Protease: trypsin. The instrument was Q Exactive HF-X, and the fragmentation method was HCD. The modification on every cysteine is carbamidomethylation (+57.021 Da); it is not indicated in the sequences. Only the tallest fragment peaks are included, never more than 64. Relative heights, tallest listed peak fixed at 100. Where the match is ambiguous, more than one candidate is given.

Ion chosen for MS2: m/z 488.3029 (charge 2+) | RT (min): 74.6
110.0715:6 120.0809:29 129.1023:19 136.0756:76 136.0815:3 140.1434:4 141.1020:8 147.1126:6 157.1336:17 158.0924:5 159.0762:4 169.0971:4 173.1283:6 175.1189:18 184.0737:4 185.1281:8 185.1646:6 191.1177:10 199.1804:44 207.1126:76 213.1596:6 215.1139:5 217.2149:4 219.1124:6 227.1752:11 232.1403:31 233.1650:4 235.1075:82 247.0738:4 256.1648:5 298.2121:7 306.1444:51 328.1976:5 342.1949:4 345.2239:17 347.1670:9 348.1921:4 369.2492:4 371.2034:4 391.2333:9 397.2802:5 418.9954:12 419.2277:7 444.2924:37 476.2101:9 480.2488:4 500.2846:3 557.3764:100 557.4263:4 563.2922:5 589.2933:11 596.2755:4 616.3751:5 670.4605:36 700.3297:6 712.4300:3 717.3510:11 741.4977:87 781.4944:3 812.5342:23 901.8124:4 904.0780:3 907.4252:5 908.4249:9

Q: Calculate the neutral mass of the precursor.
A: It comes to 974.591 Da, via (m/z − 1.00728) × 2.

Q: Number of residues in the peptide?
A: The peptide has 9 residues.

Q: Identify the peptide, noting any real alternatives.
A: YAAILVIGR
Confidence: 0.99
Next best: none

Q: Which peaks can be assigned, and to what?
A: y5 (557.3764) | y7 (741.4977) | b2 (235.1075) | imm(Y) (136.0756) | a2 (207.1126) | b3 (306.1444) | int(IL-CO) (199.1804) | y4 (444.2924) | y6 (670.4605) | y2 (232.1403) | y8 (812.5342) | y1 (175.1189) | y3 (345.2239) | int(AI-CO) (157.1336) | int(IL) (227.1752) | a4 (391.2333) | int(AI) (185.1281) | b4 (419.2277) | int(AIL) (298.2121) | int(LV-CO) (185.1646) | int(LV) (213.1596) | y1-NH3 (158.0924) | y2-NH3 (215.1139) | int(AILV) (397.2802) | int(AAI) (256.1648) | y3-NH3 (328.1976) | int(AAIL) (369.2492)

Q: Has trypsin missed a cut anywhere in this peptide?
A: No missed sites.

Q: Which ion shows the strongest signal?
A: Assignment for m/z 557.3764: y5, i.e. the last 5 residues (LVIGR), charge 1+.